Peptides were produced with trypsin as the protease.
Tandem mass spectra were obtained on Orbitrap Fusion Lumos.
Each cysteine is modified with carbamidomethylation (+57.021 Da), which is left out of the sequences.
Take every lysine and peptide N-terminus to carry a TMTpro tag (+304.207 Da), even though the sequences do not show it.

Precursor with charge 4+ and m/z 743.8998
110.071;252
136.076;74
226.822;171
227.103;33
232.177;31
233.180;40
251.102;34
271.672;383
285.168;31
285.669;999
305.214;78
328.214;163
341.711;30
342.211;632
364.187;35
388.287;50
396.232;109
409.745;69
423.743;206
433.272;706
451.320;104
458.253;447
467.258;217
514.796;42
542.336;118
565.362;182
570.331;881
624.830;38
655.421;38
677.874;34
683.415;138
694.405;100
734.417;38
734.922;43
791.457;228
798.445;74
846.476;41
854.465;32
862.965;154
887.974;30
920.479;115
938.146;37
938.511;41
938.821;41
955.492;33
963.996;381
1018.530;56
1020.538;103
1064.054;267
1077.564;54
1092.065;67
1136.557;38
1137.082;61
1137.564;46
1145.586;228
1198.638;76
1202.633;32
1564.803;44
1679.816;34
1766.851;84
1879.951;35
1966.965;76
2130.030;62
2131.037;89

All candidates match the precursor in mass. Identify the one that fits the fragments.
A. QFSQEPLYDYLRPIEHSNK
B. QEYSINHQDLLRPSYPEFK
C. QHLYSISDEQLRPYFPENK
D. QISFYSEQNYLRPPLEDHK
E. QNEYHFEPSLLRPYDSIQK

C, sequence QHLYSISDEQLRPYFPENK. Ion matches (b and y): 3 for A, 2 for B, 25 for C, 3 for D and 2 for E.

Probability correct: 0.99
Assigned peaks: 110.07 is immonium H, 136.08 is immonium Y, 227.10 is int. PE, 251.10 is int. YS, 285.67 is b2 2+, 305.21 is intact tag, 342.21 is b3 2+, 364.19 is int. LYS, 396.23 is y4 2+, 423.74 is b4 2+, 433.27 is b1, 451.32 is y1, 458.25 is b5-H2O 2+, 467.26 is b5 2+, 514.80 is b6-H2O 2+, 542.34 is a2, 565.36 is y2, 570.33 is b2, 624.83 is b8 2+, 655.42 is a3, 677.87 is y8 2+, 683.42 is b3, 694.41 is y3, 734.42 is y9 2+, 734.92 is y9 2+ isotope, 791.46 is y4, 798.45 is y10 2+, 846.48 is b4, 862.97 is y11 2+, 887.97 is b12 2+, 920.48 is y12 2+, 955.49 is y13-NH3 2+, 964.00 is y13 2+, 1020.54 is y14 2+, 1064.05 is y15 2+, 1137.08 is y16-NH3 2+, 1145.59 is y16 2+, 1198.64 is y7